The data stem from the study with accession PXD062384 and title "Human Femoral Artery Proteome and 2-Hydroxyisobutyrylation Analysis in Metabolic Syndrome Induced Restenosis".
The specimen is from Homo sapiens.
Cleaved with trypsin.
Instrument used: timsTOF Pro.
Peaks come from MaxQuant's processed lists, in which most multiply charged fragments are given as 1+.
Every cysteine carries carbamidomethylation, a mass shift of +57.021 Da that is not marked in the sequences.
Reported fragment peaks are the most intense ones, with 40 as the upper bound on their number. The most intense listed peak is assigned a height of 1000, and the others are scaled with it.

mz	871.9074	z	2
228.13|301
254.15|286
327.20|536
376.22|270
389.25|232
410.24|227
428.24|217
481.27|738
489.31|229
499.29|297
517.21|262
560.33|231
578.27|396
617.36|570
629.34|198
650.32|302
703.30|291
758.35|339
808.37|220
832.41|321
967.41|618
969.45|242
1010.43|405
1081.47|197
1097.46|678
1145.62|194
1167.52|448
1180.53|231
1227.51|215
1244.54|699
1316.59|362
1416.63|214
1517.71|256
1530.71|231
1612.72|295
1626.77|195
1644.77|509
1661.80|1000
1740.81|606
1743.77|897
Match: NLVTAFSNMDDM(ox)LQK - 85%
Precursor mass error: -0.7 ppm; Explained intensity: 35%; Protein: Collagen alpha-1(XV) chain (COL15A1, P39059); Position in protein: 1133-1147; Organism: Homo sapiens; Order not fixed by the main ion series: N1-L2, T4-A5, N8-D10, D11-K15
Explained peaks: 228.13 [b2], 327.20 [b3], 410.24 [b4-H2O], 481.27 [b5-H2O], 499.29 [b5], 650.32 [y5], 758.35 [y13^2], 1010.43 [y8], 1097.46 [y9], 1180.53 [y10-CH4SO], 1227.51 [y10-NH3], 1244.54 [y10], 1416.63 [y12]